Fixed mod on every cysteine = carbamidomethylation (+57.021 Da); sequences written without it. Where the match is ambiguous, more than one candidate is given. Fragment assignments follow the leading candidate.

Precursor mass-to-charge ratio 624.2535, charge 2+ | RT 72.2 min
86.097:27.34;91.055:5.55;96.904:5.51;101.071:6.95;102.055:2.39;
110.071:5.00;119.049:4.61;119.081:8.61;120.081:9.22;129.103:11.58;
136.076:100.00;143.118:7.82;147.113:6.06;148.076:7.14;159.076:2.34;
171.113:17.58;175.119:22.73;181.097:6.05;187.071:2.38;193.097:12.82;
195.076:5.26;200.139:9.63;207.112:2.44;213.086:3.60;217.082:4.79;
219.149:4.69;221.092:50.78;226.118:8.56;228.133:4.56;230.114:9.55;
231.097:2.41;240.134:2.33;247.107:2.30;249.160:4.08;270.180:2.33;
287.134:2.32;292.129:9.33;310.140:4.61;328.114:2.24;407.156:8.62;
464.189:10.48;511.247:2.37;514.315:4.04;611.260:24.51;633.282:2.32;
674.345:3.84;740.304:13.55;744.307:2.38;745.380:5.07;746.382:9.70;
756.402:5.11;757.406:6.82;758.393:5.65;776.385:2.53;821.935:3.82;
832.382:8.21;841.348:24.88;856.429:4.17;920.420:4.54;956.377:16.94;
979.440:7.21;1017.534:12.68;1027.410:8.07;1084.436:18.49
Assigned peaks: 102.055 = E immonium, 120.081 = F immonium, 136.076 = Y immonium, 159.076 = internal-AD-CO, 175.119 = y1, 187.071 = internal-AD, 193.097 = a2, 213.086 = internal-TE-H2O, 217.082 = internal-DT, 221.092 = b2, 231.097 = internal-TE, 287.134 = y2-NH3, 292.129 = b3, 407.156 = b4, 464.189 = y3, 611.260 = y4, 740.304 = y5, 841.348 = y6, 956.377 = y7, 1027.410 = y8, 1084.436 = y9
Possible identities: {"YGADTEFCER": "99%"}
Elemental formula: C52H74N14O20S
Theoretical neutral mass: 1246.4925 Da
Error: -0.0 ppm
Intensity explained: 56%
Backbone bonds with an ion: 8 of 9
Observed mass: 1246.492 Da
Order not fixed by the main ion series: C8-E9

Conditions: Experimental condition: organism: cyanobacterial consortium (Candidatus Phormidium alkaliphilum with heterotrophic bacteria); material: cell pellet; treatment: 13C-bicarbonate (2% 13C); setting: stirred photobioreactor, 16:8 h light:dark. Protease for the digest: trypsin. Acquired on Q Exactive with HCD.